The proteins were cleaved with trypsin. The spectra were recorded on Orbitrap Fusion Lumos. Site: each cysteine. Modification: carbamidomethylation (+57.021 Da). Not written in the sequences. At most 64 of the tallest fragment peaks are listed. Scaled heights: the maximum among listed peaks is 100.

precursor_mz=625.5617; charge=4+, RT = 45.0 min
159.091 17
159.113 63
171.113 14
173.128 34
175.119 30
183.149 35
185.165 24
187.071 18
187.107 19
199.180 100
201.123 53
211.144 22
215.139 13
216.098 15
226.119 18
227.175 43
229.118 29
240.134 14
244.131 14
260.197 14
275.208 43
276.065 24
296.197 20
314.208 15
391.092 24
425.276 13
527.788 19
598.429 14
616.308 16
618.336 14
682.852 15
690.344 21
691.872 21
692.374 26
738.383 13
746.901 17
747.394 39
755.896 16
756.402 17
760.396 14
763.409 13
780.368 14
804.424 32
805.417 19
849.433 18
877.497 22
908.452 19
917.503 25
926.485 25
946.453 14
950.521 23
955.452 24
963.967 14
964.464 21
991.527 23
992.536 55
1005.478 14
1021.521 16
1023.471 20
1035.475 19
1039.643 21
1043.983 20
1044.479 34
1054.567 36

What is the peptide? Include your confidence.
* IISVCDDGEQNTIHLWEVN(deam)KK	probable

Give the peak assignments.
159.091 imm(W), 187.107 y3-NH3++, 199.180 a2+, 227.175 b2+, 275.208 y2+, 296.197 b3-H2O+, 314.208 b3+, 391.092 int(CDD), 527.788 y8++, 618.336 y5+, 691.872 y11++, 692.374 y11++ isotope, 746.901 y12-H2O++, 747.394 y12-NH3++, 755.896 y12++, 756.402 y12++ isotope, 804.424 y6+, 917.503 y7+, 955.452 y16-NH3++, 963.967 y16++, 964.464 y16++ isotope, 1035.475 y17-NH3++, 1043.983 y17++, 1044.479 y17++ isotope, 1054.567 y8+

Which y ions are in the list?
y2, y5, y6, y7, y8, y11, y12, y16 and y17.

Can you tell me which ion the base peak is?
The ion a2+ gives the peak at m/z 199.180; it corresponds to the first 2 residues (II), charge 1+, minus CO.